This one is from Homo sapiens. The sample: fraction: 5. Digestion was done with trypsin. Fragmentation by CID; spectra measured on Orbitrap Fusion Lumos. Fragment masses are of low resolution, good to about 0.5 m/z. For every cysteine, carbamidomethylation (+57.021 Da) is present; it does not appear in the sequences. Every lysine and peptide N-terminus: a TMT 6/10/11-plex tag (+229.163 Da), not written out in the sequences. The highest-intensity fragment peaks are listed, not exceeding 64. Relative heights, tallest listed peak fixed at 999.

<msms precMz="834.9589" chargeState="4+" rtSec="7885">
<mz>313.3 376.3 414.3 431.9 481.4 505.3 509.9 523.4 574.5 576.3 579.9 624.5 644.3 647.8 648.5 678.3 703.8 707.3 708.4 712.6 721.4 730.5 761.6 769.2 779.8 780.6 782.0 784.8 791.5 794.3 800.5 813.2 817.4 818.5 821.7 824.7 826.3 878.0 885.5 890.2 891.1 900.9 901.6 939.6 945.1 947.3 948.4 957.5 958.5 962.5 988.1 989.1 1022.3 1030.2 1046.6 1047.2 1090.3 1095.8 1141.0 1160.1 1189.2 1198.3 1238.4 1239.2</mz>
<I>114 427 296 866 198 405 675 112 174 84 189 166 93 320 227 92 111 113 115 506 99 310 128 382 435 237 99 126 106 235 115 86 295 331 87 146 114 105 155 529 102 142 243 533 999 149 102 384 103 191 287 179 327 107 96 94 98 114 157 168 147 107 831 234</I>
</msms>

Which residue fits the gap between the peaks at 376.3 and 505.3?
The interval measures 129.0 and matches glutamate (E), residue mass 129.0.

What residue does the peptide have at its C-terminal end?
It is lysine (K).

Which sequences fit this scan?
IAPPGNYDTSDVVLELEFEGVKEK 99%

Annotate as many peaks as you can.
y3++ 431.9; b21++ 1238.4; y5++ 509.9; y12++ 939.6; y11++ 890.2; y8++ 712.6; b13++ 779.8; y1 376.3; y2 505.3; b16++ 957.5; y9++ 769.2; b17++ 1022.3; y7++ 647.8; b12++ 730.5; b2 414.3; y4++ 481.4; y6++ 574.5; b19++ 1160.1; y16++ 1141.0; b15++ 900.9; b18++ 1095.8; y17++ 1198.3; y15++ 1090.3; y14++ 1046.6